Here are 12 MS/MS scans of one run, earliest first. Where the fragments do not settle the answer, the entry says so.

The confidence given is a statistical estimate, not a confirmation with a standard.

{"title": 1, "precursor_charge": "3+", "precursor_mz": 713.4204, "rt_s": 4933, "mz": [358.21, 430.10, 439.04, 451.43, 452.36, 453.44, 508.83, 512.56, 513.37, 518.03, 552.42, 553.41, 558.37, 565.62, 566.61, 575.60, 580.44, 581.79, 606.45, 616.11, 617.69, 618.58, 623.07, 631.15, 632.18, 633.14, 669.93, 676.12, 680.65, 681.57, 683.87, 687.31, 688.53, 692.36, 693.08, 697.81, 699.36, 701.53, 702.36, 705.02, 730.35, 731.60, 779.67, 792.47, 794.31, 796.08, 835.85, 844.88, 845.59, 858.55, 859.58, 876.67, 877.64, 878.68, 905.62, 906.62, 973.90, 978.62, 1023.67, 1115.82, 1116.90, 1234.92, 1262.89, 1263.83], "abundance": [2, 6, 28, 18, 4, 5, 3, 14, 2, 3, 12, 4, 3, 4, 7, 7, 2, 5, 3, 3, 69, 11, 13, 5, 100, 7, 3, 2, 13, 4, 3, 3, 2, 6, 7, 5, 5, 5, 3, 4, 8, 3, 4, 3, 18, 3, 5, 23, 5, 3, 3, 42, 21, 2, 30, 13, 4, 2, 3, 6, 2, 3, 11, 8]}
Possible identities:
* K[TMTpro]DEDIPLFPVQTK[TMTpro] (prob. 95%)
Ion assignments: y1 at 451.43, y2 at 552.42, y4 at 779.67, y5 at 876.67, y5++ at 439.04, y6 at 1023.67, y6++ at 512.56, y8++ at 617.69, y11++ at 796.08, b4 at 792.47, b5 at 905.62, b7 at 1115.82, b8 at 1262.89, b8++ at 632.18, b10++ at 730.35, b11++ at 794.31, b8-H2O++ at 623.07, y3 or b9++ at 680.65, b12++ or y12-H2O++ at 844.88, y1 13C at 452.36, y2 13C at 553.41, y5 13C at 877.64, b5 13C at 906.62, b7 13C at 1116.90, b8 13C at 1263.83

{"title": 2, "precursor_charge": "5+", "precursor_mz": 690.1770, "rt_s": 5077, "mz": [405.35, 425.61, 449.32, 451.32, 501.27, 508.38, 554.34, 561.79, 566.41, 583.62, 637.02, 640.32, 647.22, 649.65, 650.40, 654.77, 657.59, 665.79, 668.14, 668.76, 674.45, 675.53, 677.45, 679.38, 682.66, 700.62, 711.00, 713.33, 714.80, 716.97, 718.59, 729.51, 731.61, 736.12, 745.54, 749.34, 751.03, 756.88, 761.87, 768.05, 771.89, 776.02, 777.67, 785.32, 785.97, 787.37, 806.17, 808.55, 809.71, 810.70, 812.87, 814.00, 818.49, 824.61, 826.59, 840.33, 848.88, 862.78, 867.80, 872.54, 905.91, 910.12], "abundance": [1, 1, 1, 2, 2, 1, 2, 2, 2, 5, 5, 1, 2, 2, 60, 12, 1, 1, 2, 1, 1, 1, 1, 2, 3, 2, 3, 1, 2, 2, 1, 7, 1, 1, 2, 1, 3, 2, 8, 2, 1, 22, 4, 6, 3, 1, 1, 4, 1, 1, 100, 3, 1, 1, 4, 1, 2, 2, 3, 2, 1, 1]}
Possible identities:
* SIFGEDALANVSIEK[TMTpro]PIHQGPDAAVTGHIR (prob. 85%)
Ion assignments: y15-H2O++ at 776.02

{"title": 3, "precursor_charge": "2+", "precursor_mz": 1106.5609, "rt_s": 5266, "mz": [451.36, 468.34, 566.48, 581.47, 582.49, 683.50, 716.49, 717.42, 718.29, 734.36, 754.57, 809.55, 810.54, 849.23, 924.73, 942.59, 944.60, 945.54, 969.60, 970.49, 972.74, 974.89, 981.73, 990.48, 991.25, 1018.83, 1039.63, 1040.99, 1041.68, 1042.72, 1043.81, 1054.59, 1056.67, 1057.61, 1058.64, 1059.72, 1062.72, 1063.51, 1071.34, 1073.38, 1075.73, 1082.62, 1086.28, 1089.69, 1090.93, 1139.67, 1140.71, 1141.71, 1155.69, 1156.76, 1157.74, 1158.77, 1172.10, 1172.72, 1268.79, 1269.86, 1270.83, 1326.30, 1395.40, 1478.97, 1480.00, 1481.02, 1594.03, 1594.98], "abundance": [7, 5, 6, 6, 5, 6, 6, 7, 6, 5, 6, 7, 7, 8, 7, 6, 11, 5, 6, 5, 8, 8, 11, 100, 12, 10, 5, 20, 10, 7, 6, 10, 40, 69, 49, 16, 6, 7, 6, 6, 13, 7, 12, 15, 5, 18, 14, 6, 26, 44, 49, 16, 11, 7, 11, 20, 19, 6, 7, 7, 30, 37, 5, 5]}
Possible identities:
* FSPNSSNPIIVSC[Carbamidomethyl]GWDK[TMTpro] (prob. 99%)
Ion assignments: y1 at 451.36, y2 at 566.48, y4 at 809.55, y5 at 969.60, y6 at 1056.67, y7 at 1155.69, y8 at 1268.79, y10 at 1478.97, b7 at 734.36, b9 at 944.60, b10 at 1057.61, b11 at 1156.76, b7-H2O at 716.49, b7-NH3 at 717.42, b11-NH3 at 1139.67, b9 13C at 945.54, b10 13C at 1058.64, b11-NH3 13C at 1140.71

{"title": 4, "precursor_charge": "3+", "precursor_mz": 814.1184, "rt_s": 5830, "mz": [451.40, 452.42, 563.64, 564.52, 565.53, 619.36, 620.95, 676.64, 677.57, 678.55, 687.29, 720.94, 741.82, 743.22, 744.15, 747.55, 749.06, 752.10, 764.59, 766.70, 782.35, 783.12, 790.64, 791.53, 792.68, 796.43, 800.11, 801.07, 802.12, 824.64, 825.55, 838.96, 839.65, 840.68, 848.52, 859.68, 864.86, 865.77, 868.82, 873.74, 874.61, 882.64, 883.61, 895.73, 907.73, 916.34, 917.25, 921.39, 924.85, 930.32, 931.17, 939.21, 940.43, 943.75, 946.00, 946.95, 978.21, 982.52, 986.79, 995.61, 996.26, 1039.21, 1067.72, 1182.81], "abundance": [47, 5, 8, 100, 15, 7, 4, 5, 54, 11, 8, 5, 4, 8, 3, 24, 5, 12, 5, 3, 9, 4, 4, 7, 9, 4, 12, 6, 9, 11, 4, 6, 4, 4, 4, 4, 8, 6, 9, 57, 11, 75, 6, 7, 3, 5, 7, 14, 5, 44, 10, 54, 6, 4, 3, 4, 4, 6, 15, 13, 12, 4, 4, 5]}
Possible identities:
* SIYGEK[TMTpro]FEDENFILK[TMTpro] (prob. 99%)
Ion assignments: y1 at 451.40, y2 at 564.52, y3 at 677.57, y4 at 824.64, y6 at 1067.72, y7 at 1182.81, y12++ at 1039.21, y13+++ at 747.55, b6 at 982.52, b10++ at 752.10, b12++ at 882.64, b13++ at 939.21, b14++ at 995.61, b11-H2O++ at 800.11, b12-H2O++ at 873.74, b13-H2O++ at 930.32, b14-H2O++ at 986.79, b9++ or y12-H2O+++ at 687.29, y1 13C at 452.42, y3 13C at 678.55, y4 13C at 825.55

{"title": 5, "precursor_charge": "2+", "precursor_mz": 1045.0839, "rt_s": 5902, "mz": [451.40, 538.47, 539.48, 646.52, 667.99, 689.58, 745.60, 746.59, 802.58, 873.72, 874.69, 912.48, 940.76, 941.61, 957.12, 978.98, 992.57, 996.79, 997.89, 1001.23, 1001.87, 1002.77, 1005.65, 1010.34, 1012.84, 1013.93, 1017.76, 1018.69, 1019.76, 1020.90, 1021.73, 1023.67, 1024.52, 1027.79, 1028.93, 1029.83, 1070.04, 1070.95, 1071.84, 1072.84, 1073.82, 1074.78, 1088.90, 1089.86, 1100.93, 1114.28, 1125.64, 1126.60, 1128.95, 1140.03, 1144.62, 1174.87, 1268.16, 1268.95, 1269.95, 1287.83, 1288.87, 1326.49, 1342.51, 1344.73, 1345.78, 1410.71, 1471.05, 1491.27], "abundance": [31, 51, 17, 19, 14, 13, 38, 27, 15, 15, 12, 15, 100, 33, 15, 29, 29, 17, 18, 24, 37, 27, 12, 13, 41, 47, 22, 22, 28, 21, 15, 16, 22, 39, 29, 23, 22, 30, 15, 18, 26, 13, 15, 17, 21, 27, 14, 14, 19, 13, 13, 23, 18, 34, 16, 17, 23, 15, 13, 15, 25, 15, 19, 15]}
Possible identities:
* [TMTpro]-DLLVQQASQC[Trioxidation]LSK[TMTpro] (prob. 90%)
Ion assignments: y1 at 451.40, y2 at 538.47, y4 at 802.58, y6 at 1017.76, y9 at 1344.73, b3 at 646.52, b4 at 745.60, b5 at 873.72, b6 at 1001.87, b7 at 1072.84, b9 at 1287.83, y2 13C at 539.48, b6 13C at 1002.77

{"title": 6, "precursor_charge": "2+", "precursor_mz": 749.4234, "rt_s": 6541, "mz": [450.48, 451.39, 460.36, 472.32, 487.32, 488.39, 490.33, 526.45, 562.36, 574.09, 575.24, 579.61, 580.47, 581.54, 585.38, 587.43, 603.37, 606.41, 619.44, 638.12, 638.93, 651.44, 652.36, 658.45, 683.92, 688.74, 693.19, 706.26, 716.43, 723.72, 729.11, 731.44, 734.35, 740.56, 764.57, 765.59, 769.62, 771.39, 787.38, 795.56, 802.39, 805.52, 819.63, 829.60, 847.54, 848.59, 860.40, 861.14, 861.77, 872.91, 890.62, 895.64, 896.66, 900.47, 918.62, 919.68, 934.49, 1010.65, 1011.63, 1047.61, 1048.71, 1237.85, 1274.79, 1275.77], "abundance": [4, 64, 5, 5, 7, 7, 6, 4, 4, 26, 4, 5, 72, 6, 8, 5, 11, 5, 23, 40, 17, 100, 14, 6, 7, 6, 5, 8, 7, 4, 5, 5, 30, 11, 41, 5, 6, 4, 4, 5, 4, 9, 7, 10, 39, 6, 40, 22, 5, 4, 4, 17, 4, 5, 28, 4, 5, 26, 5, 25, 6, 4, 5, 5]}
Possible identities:
* IFGGLDMLAEK[TMTpro] (prob. 99%)
Ion assignments: y1 at 451.39, y2 at 580.47, y3 at 651.44, y4 at 764.57, y5 at 895.64, y6 at 1010.65, y9 at 1237.85, y9++ at 619.44, b5 at 488.39, b6 at 603.37, b7 at 734.35, b8 at 847.54, b9 at 918.62, b10 at 1047.61, b6-H2O at 585.38, b7-H2O at 716.43, b8-H2O at 829.60, b9-H2O at 900.47, a5 at 460.36, prec-H2O++ at 740.56, y2 13C at 581.54, y3 13C at 652.36, y4 13C at 765.59, b8 13C at 848.59, y5 13C at 896.66, b9 13C at 919.68, y6 13C at 1011.63, b10 13C at 1048.71

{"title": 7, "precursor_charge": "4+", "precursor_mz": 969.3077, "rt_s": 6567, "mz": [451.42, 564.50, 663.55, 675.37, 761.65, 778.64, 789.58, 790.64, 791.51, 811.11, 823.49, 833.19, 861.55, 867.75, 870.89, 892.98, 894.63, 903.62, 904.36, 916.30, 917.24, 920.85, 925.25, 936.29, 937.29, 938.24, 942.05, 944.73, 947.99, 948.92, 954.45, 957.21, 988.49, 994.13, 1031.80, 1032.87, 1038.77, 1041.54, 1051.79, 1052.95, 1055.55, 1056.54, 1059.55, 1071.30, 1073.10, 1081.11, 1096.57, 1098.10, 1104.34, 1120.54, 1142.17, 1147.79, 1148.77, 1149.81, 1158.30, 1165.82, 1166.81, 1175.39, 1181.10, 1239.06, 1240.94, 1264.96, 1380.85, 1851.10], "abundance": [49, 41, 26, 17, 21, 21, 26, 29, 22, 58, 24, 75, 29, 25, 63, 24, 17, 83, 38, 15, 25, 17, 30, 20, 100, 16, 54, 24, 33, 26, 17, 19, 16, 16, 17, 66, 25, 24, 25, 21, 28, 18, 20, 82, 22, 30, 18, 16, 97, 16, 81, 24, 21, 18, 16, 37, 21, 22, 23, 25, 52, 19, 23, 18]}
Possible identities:
* [TMTpro]-VLEDGK[TMTpro]QQVQVVGLQEHLVNSADDVIK[TMTpro] as its M+1 isotope (prob. 75%)
Ion assignments: y1 at 451.42, y2 at 564.50, y3 at 663.55, y4 at 778.64, y8 at 1165.82, y9 at 1264.96, b10++ at 867.75, b11++ at 917.24, b17+++ at 833.19, b18+++ at 870.89, b19+++ at 903.62, b23+++ at 1032.87, b25+++ at 1104.34, y8-H2O at 1147.79, y19-H2O++ at 1175.39, b4 or y4-NH3 at 761.65, y7 or b14++ at 1051.79, y8-H2O 13C at 1148.77, y8 13C at 1166.81

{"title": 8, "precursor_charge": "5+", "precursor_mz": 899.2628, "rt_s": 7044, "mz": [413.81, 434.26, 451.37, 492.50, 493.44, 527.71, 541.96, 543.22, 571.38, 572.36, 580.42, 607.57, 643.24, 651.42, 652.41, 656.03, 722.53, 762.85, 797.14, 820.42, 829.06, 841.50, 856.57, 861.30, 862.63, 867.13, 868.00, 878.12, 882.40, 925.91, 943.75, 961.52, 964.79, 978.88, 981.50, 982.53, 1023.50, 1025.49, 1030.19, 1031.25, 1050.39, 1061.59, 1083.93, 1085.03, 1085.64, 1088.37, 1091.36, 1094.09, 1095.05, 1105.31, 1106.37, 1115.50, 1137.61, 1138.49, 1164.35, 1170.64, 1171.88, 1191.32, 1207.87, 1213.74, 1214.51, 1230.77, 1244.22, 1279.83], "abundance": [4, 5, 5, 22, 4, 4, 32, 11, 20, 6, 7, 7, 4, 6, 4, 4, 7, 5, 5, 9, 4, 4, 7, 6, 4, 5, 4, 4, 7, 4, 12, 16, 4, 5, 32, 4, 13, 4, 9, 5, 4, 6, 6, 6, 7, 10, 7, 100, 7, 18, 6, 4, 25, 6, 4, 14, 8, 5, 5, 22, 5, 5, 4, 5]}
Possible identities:
* [TMTpro]-EHPWEVMPDLYFYRDPEEIEK[TMTpro]EEQAAAEK[TMTpro] as its M+1 isotope (prob. 80%)
* [TMTpro]-EHPWEVMPDLYFYR[Deamidated]DPEEIEK[TMTpro]EEQAAAEK[TMTpro] (prob. 5%)
The 1 Da shift has two readings: isotope or deamidation.
Ion assignments, taking the likeliest candidate: y1 at 451.37, y2 at 580.42, y3 at 651.42, y4 at 722.53, y14++ at 1105.31, y23+++ at 1137.61, y24+++ at 1170.64, b2 at 571.38, b5++ at 492.50, b6++ at 541.96, b7 at 1213.74, a2 at 543.22, b2 13C at 572.36

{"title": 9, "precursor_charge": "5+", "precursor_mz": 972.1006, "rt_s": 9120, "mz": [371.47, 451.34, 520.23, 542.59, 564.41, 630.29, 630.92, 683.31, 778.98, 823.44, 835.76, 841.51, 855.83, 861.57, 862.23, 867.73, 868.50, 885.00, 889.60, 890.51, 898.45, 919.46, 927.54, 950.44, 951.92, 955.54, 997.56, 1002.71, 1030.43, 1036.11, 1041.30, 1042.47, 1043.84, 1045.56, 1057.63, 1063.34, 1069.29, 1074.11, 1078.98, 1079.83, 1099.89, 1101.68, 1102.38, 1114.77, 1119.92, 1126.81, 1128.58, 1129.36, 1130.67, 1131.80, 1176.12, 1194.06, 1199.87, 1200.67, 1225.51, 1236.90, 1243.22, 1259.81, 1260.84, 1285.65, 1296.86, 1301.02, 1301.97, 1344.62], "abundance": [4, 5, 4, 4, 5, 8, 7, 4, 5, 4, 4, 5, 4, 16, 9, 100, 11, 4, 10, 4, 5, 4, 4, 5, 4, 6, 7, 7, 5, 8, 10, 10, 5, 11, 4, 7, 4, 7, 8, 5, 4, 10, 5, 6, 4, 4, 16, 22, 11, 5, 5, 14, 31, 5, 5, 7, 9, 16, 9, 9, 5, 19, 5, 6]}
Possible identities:
* [TMTpro]-LQLTELQEPAELVESDGVPK[TMTpro]PSFWPTAQN[Deamidated]SGGSAYSEER (prob. 50%)
* [TMTpro]-LQLTELQEPAELVESDGVPK[TMTpro]PSFWPTAQNSGGSAYSEER as its M+1 isotope (prob. 20%)
* [TMTpro]-LQLTELQEPAELVESDGVPK[TMTpro]PSFWPTAQ[Deamidated]NSGGSAYSEER (prob. 20%)
Ion assignments, taking the likeliest candidate: y4 at 520.23, y5 at 683.31, y7 at 841.51, y8 at 898.45, y9 at 955.54, y10 at 1042.47, y12 at 1285.65, y21++ at 1301.02, y21+++ at 867.73, y31+++ at 1199.87, y32+++ at 1243.22, b5 at 889.60, b6 at 1002.71, b7 at 1130.67, b8 at 1259.81, y7-H2O at 823.44, a5 at 861.57, b5 13C at 890.51, b7 13C at 1131.80, b8 13C at 1260.84

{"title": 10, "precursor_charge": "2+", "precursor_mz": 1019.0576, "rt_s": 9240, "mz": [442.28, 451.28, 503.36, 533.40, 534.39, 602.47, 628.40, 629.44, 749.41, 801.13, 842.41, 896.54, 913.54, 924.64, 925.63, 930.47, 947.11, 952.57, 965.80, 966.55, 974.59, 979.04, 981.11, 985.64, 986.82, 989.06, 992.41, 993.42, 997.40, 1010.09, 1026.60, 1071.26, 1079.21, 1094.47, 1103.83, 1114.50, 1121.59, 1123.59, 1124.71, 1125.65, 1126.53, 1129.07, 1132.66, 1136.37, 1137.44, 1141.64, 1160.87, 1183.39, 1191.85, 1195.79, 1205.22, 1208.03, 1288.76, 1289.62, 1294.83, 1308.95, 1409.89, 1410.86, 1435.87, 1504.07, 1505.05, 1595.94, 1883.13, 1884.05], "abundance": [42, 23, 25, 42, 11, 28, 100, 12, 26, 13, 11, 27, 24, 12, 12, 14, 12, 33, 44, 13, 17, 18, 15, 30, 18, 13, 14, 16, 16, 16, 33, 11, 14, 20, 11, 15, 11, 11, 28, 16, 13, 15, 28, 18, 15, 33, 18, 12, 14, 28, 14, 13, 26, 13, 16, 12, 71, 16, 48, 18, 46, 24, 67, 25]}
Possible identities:
* [TMTpro]-PTVFFDIAVDGEPLGR (prob. 99%)
Ion assignments: y4 at 442.28, y6 at 628.40, y8 at 842.41, y9 at 913.54, y10 at 1026.60, y11 at 1141.64, y12 at 1288.76, y13 at 1435.87, b2 at 503.36, b3 at 602.47, b4 at 749.41, b5 at 896.54, b7 at 1124.71, b8 at 1195.79, b9 at 1294.83, b10 at 1409.89, b12 at 1595.94, prec-H2O++ at 1010.09, y6 13C at 629.44, b7 13C at 1125.65, y12 13C at 1289.62, b10 13C at 1410.86

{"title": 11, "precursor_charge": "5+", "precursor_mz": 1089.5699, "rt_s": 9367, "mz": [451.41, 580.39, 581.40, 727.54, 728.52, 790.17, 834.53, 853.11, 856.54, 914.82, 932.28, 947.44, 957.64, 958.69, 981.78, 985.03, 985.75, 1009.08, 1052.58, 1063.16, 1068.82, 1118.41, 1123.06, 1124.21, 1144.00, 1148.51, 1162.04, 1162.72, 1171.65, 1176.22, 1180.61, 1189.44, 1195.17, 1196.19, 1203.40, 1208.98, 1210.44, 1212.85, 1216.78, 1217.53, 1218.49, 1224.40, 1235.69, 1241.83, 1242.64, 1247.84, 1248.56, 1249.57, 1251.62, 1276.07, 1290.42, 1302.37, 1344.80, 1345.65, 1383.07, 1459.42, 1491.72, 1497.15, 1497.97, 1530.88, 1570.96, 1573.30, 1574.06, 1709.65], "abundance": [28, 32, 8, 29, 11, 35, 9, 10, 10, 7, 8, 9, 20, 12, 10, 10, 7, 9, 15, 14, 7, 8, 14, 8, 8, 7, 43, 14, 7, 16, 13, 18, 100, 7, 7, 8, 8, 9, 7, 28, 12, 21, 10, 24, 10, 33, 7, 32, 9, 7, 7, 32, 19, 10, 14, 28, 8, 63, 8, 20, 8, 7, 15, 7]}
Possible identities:
* SGINPFDSQEAK[TMTpro]PYK[TMTpro]NDPEILAMTNLVSAYQNNDITEFEK[TMTpro] (prob. 90%)
Ion assignments: y1 at 451.41, y2 at 580.39, y3 at 727.54, y4 at 856.54, y5 at 957.64, y11++ at 853.11, y13++ at 932.28, y14++ at 981.78, b12++ at 790.17, b20+++ at 947.44, b21+++ at 985.03, b26+++ at 1162.04, b31+++ at 1344.80, b37+++ at 1573.30, y6-H2O or b23+++ at 1052.58, y2 13C at 581.40, y3 13C at 728.52, y5 13C at 958.69

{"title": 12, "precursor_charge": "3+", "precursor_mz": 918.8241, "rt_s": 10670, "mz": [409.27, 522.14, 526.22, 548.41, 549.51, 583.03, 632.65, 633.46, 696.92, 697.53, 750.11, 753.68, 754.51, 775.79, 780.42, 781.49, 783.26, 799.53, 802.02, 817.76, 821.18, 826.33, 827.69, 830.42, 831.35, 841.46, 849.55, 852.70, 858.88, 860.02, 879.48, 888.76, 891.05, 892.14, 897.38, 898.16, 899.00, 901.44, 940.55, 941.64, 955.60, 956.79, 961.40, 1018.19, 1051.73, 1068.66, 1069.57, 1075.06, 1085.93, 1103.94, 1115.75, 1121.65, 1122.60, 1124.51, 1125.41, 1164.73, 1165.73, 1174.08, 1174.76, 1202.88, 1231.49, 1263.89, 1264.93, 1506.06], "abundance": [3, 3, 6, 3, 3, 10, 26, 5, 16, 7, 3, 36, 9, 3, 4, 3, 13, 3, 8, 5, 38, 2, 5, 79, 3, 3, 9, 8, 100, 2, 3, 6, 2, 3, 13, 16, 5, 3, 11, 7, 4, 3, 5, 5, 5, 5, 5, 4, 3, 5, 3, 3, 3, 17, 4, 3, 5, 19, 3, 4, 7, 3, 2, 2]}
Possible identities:
* [TMTpro]-LMEPIYLVEIQC[Carbamidomethyl]PEQVVGGIY (prob. 90%)
Ion assignments: y4 at 409.27, y9 at 961.40, y10 at 1121.65, b2 at 549.51, b6 at 1051.73, b7++ at 583.03, b8 at 1263.89, b8++ at 632.65, b9++ at 696.92, b10++ at 753.68, b12++ at 897.38, b16++ at 1124.51, b17++ at 1174.08, y10 13C at 1122.60, b8 13C at 1264.93

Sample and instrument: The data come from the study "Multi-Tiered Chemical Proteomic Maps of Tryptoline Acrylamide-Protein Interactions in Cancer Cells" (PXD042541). The sample under study is from Homo sapiens. Human cancer cells treated with alkynylated stereoprobes; labelled proteins enriched and analysed by multiplexed chemoproteomic LC-MS/MS on Orbitrap Fusion/Eclipse. The sample: strain: Ramos; material: cells. The protein sample was treated with trypsin for digestion. Fragmentation method: CID. The fragment scans are low resolution (about ±0.5 m/z).